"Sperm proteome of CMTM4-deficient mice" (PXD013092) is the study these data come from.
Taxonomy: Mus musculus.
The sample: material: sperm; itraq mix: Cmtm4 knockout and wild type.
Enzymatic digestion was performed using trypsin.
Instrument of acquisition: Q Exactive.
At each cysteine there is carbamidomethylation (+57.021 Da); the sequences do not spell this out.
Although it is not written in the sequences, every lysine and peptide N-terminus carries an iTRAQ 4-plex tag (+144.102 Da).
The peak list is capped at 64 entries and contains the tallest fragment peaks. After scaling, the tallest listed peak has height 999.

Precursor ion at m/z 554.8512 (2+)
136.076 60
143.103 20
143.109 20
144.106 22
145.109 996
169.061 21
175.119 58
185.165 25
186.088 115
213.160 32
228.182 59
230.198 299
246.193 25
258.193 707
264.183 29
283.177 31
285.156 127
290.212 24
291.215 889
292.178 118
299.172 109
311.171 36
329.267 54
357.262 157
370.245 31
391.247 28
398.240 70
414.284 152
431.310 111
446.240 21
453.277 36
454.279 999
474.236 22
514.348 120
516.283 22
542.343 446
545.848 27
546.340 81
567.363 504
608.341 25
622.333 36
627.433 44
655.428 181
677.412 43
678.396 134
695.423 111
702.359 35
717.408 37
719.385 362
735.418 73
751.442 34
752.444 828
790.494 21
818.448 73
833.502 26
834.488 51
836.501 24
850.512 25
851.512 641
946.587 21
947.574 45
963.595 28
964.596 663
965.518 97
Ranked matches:
#1 LVGQLYK: 0.99
PTMs: only the fixed ones | Monoisotopic mass: 1107.6896 Da | Error: -1.5 ppm | Bond coverage: 6 of 6 | Order taken from the database: none
What each peak is:
136.076,imm Y
145.109,whole tag
186.088,internal GQ
230.198,a1
258.193,b1
285.156,internal VGQ
291.215,y1
299.172,internal GQL
329.267,a2
357.262,b2
398.240,internal VGQL
414.284,b3
454.279,y2
514.348,a4
542.343,b4
545.848,precursor-H2O 2+
546.340,precursor-NH3 2+
567.363,y3
627.433,a5
655.428,b5
677.412,y4-H2O
678.396,y4-NH3
695.423,y4
735.418,y5-NH3
752.444,y5
834.488,y6-NH3
851.512,y6